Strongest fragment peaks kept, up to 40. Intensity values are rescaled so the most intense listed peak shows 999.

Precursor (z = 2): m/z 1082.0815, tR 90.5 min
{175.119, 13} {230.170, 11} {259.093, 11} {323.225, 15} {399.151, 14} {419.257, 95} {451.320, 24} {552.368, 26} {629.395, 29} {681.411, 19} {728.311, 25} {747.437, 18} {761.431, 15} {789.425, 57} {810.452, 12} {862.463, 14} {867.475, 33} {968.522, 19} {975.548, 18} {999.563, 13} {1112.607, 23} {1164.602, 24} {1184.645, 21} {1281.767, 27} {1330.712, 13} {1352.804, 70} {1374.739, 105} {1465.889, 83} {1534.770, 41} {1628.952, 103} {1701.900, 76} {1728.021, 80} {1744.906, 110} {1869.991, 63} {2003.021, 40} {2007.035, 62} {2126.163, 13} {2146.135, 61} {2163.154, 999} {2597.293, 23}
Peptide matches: {"[TMTpro]-NPLC[Carbamidomethyl]PLGQTVQSELFR": 0.90}
PTMs: a TMTpro tag on the N-terminus and carbamidomethylation on C4 | Formula: C89[13C]7H156N24[15N]2O28S | Share of listed intensity explained: 60% | Cleavages seen: 6 of 15 | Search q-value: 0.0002 | Protein: Trafficking protein particle complex subunit 1 (Trappc1, Q2KMM2) | Location: 112-127 | Stretches of unproven order: P2-L3, P5-L6, G7-Q8, T9-F15
Labelled peaks: 2163.15 precursor | 1744.91 y15 | 1374.74 y12 | 419.26 b1 | 789.43 b4 | 1534.77 y13 | 629.40 b3 | 1164.60 y10 | 1184.65 b8 | 761.43 a4 | 175.12 y1 | 999.56 b6

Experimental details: Origin (species): Rattus norvegicus. The sample: material: hippocampus; time: young adult (8 weeks old at start); tmt mix: ethanol gavage and water gavage rats; fraction: 10. Peptides were produced with trypsin as the protease. Acquisition was done on Q Exactive HF.